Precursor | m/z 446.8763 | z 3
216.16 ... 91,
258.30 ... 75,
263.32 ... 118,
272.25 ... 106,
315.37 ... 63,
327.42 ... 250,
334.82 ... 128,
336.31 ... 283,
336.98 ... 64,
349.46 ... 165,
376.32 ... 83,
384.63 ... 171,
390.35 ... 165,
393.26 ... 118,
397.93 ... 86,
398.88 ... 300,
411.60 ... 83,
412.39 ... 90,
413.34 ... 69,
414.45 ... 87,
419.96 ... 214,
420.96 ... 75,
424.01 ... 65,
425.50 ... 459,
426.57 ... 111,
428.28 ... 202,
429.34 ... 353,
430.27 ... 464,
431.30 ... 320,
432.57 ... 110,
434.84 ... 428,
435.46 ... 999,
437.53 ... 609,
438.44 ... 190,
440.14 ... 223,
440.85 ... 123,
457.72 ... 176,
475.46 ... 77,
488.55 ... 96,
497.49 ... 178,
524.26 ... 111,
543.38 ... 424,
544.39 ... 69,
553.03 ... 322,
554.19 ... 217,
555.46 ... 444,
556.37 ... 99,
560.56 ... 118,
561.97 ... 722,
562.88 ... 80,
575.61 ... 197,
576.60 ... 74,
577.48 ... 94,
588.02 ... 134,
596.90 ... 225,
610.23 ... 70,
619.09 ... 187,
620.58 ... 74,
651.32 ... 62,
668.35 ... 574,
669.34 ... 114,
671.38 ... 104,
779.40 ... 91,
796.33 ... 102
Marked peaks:
* 263.32 = b5-H2O++
* 272.25 = b2 or b5++
* 327.42 = b6-H2O++
* 334.82 = y5++
* 336.31 = b6++
* 393.26 = b7++
* 398.88 = y6++
* 430.27 = b4
* 457.72 = b8++
* 543.38 = b5
* 544.39 = b5 13C
* 596.90 = b10++
* 651.32 = y5-NH3
* 668.35 = y5
* 669.34 = y5 13C
* 671.38 = b6
* 779.40 = y6-NH3
* 796.33 = y6
Putative peptide: RDGTLQNEM[Oxidation]MK - possible / RDGTLQNEMM[Oxidation]K - possible
Same sequence; the site is what is uncertain.
From protein: Alpha-actinin, sarcomeric (CGI_10003110, K1RH58); Protein positions: 602-612; Organism: Magallana gigas; Measured neutral mass: 1337.607 Da

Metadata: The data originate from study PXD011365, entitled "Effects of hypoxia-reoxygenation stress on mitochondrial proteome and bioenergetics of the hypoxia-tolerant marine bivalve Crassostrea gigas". The material is from Magallana gigas. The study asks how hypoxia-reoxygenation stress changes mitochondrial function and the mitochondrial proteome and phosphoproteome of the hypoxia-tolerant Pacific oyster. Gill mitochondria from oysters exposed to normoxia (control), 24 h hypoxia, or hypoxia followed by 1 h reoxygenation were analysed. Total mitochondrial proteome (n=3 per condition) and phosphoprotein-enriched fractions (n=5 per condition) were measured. Conditions of this sample: material: gill mitochondria; extract: phosphoprotein-enriched mitochondrial proteins. Cleaved with trypsin. MS2 resolution: low (0.5 m/z tolerance).